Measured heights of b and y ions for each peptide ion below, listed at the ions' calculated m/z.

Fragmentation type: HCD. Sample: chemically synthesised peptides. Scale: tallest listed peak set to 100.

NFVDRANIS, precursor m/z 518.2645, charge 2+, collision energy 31
106.050 | 13 <y1>
219.134 | 7 <y2>
262.119 | 29 <b2>
352.180 | 2 <b6++>
361.187 | 12 <b3>
409.201 | 8 <b7++>
465.743 | 3 <b8++>
560.315 | 6 <y5>
632.315 | 3 <b5>
675.342 | 44 <y6>
703.352 | 9 <b6>
774.410 | 100 <y7>
817.395 | 50 <b7>
921.479 | 4 <y8>
930.479 | 3 <b8>

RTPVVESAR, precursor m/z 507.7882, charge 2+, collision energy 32
175.119 | 100 <y1>
246.156 | 9 <y2>
258.156 | 17 <b2>
333.188 | 61 <y3>
379.214 | 14 <y7++>
454.277 | 29 <b4>
462.231 | 13 <y4>

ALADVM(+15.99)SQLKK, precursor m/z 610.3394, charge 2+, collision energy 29
147.113 | 34 <y1>
185.128 | 65 <b2>
256.166 | 10 <b3>
275.208 | 12 <y2>
371.193 | 17 <b4>
388.292 | 7 <y3>
425.247 | 16 <y7++>
482.760 | 19 <y8++>
518.279 | 78 <y9++>
574.821 | 34 <y10++>
603.382 | 12 <y5>
750.418 | 32 <y6>
849.486 | 27 <y7>
964.513 | 48 <y8>
1035.550 | 100 <y9>
1073.566 | 12 <b10>

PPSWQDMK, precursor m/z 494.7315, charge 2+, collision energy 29
147.113 | 30 <y1>
195.113 | 5 <b2>
278.153 | 89 <y2>
282.145 | 4 <b3>
393.180 | 5 <y3>
446.205 | 53 <y7++>
468.224 | 4 <b4>
521.239 | 5 <y4>
596.283 | 7 <b5>
707.318 | 13 <y5>
711.310 | 100 <b6>
794.350 | 31 <y6>
842.350 | 5 <b7>
891.403 | 80 <y7>

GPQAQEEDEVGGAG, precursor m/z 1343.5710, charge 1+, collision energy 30
283.140 | 86 <b3>
354.177 | 63 <b4>
482.236 | 79 <b5>
611.278 | 82 <b6>
740.321 | 62 <b7>
855.348 | 87 <b8>
984.391 | 100 <b9>
1083.459 | 47 <b10>
1268.539 | 37 <b13>

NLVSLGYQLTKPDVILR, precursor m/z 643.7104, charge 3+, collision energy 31
175.119 | 7 <y1>
228.134 | 50 <b2>
288.203 | 2 <y2>
327.203 | 28 <b3>
401.287 | 3 <y3>
414.235 | 2 <b4>
420.769 | 2 <y7++>
500.355 | 14 <y4>
527.835 | 2 <y9++>
591.864 | 9 <y10++>
609.348 | 2 <b11++>
615.382 | 2 <y5>
673.396 | 12 <y11++>
701.906 | 47 <y12++>
712.435 | 50 <y6>
758.448 | 24 <y13++>
801.964 | 100 <y14++>
840.530 | 16 <y7>
851.499 | 83 <y15++>
941.578 | 34 <y8>
1054.662 | 20 <y9>
1182.720 | 10 <y10>
1345.784 | 1 <y11>
1402.805 | 3 <y12>

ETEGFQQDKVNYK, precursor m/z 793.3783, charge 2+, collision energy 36
147.113 | 91 <y1>
231.098 | 52 <b2>
310.176 | 88 <y2>
360.140 | 10 <b3>
417.162 | 14 <b4>
424.219 | 100 <y3>
523.287 | 44 <y4>
585.301 | 16 <y9++>
613.812 | 21 <y10++>
651.382 | 54 <y5>
728.857 | 9 <y12++>
766.409 | 43 <y6>
894.468 | 40 <y7>
1022.527 | 29 <y8>
1169.595 | 14 <y9>
1226.616 | 23 <y10>

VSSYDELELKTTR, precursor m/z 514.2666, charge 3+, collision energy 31
175.119 | 7 <y1>
187.108 | 24 <b2>
253.158 | 1 <y4++>
309.700 | 2 <y5++>
377.214 | 20 <y3>
430.764 | 9 <y7++>
495.285 | 15 <y8++>
505.309 | 21 <y4>
552.798 | 42 <y9++>
618.393 | 27 <y5>
634.330 | 44 <y10++>
677.846 | 82 <y11++>
721.362 | 100 <y12++>
747.436 | 35 <y6>
860.520 | 20 <y7>
989.563 | 14 <y8>
1104.589 | 23 <y9>
1267.653 | 2 <y10>